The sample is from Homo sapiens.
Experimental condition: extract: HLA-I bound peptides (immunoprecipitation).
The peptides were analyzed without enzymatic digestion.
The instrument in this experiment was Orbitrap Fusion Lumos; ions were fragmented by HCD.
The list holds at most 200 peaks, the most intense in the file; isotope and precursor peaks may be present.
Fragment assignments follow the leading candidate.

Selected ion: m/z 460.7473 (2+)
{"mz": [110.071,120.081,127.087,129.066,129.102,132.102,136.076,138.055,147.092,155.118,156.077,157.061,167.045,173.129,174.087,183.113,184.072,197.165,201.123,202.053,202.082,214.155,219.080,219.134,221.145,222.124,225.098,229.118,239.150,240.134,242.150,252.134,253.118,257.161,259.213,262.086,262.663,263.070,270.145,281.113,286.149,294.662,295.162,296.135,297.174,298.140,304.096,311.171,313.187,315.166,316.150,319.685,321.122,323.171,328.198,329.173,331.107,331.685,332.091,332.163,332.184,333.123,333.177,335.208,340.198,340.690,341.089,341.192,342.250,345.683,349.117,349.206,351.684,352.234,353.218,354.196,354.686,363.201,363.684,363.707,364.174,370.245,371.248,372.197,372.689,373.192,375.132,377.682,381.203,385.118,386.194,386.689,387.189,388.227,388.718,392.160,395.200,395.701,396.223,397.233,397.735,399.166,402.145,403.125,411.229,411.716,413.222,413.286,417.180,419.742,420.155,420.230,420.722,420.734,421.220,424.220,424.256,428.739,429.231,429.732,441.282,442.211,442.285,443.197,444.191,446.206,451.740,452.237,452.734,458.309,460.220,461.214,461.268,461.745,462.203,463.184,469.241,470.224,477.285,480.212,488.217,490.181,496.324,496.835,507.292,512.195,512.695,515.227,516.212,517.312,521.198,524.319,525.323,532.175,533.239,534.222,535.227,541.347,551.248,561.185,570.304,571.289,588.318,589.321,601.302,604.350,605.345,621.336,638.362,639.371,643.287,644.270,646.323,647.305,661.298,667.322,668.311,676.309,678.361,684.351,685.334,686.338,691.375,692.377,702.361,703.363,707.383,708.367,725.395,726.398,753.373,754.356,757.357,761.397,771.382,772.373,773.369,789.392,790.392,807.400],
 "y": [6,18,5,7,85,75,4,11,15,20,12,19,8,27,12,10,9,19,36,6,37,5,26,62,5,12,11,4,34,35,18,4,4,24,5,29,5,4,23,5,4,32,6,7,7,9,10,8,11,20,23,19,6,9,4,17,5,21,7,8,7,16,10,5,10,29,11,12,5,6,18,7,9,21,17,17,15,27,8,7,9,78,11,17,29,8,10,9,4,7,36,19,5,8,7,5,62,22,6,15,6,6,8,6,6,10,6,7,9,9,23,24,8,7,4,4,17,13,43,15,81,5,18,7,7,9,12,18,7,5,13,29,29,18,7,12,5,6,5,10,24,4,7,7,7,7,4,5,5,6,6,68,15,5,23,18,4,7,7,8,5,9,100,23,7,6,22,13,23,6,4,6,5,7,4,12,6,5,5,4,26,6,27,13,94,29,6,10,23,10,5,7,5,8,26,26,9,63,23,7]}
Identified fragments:
y1	132.10
int NS-28	174.09
int NS-18	184.07
y2-18	201.12
int NS	202.08
int QL-28	214.16
int AM(+15.99)	219.08
y2	219.13
b4^2	221.15
b2-18	239.15
b2-17	240.13
int QL	242.15
b2	257.16
int M(+15.99)N	262.09
b5-17^2	286.15
b5^2	294.66
b5^2 iso1	295.16
int QLA	313.19
y3-18	315.17
y3-17	316.15
int M(+15.99)NS-18	331.11
int LAM(+15.99)	332.16
int AM(+15.99)N	333.12
y3	333.18
a3	342.25
int M(+15.99)NS	349.12
b6^2	351.68
b3-18	352.23
b3-17	353.22
b3	370.25
b3 iso1	371.25
b7-18^2	386.19
b7-17^2	386.69
b7-17^2 iso1	387.19
b7^2	395.20
b7^2 iso1	395.70
a4	413.29
int AM(+15.99)NS	420.16
b4-17	424.26
b4	441.28
b4 iso1	442.29
int LAM(+15.99)N	446.21
prec-18^2	451.74
prec-17^2	452.24
int QLAM(+15.99)	460.22
y4-18	462.20
y4-17	463.18
y4	480.21
b5-64	524.32
b5-64 iso1	525.32
y5-18	533.24
y5-17	534.22
y5-17 iso1	535.23
y5	551.25
b5-18	570.30
b5-17	571.29
b5	588.32
b5 iso1	589.32
b6-64	638.36
b6-64 iso1	639.37
y6-18	646.32
y6-17	647.31
b6-18	684.35
b6-17	685.33
b6-17 iso1	686.34
b6	702.36
b6 iso1	703.36
b7-64	725.40
b7-64 iso1	726.40
a7	761.40
b7-18	771.38
b7-17	772.37
b7	789.39
b7 iso1	790.39
First choice: KQLAM(+15.99)NSI
P(correct): 0.99
PTMs: oxidation on M5
Elemental formula: C38H69N11O13S
Monoisotopic mass: 919.4797 Da
Error: +0.4 ppm
Matched intensity: 56%
Backbone bonds with an ion: 6 of 7
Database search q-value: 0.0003
Precursor neutral mass: 919.480 Da
Residues whose order the peaks leave open: K1-Q2